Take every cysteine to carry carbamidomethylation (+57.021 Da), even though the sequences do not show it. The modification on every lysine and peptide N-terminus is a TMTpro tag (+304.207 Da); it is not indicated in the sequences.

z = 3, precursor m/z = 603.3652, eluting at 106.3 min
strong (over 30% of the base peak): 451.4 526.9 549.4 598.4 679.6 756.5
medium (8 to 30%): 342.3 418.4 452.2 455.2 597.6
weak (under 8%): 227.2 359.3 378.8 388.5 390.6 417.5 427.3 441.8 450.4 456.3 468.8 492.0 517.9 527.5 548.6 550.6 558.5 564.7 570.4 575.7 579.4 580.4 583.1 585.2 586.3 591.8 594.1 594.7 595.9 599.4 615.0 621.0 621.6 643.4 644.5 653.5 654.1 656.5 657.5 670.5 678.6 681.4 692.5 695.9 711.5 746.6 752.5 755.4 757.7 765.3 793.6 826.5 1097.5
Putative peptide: IPQLPEDLFK
Probability correct: 0.99
PTMs: only the fixed ones; Chemical formula: C73[13C]14H140N14[15N]4O22; Calculated monoisotopic mass: 1807.0741 Da; Precursor error: -0.2 ppm; From protein: Exportin-4 (XPO4, Q9C0E2); Location: 995-1004; Protein's organism: Homo sapiens
What each peak is: y1 451.4, y2 598.4, y3 711.5, y4 826.5, y6(2+) 526.9, y9(2+) 695.9, b1 418.4, b3 643.4, b4 756.5, b5(2+) 427.3, b6(2+) 492.0, b7 1097.5, b7(2+) 549.4, b9(2+) 679.6, y6-H2O(2+) 517.9, b9-H2O(2+) 670.5, y1+i 452.2, y2+i 599.4, b3+i 644.5, b4+i 757.7

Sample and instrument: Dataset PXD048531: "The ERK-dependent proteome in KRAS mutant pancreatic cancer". The biological source of the sample is Homo sapiens. Urea lysis, reduction/alkylation, LysC/trypsin digestion, TMTpro 16-plex labelling, high-pH RP fractionation (24 proteome fractions; Fe-NTA then TiO2 phosphoenrichment), nanoLC C18 120 min on Orbitrap Fusion Lumos, SPS-MS3 for proteome, HCD MS2 for phosphoproteome. Recorded for this sample: material: cultured cells; health: pancreatic ductal adenocarcinoma (KRAS mutant); extract: total peptides (global proteome); multiplexed conditions: SCH772984 1 uM vs vehicle (DMSO), 1 h and 24 h; fraction: 16. The peptides result from digestion with trypsin. MS instrument: Orbitrap Fusion Lumos | fragmentation: CID. Low-resolution MS/MS; allow 0.5 m/z on fragment masses.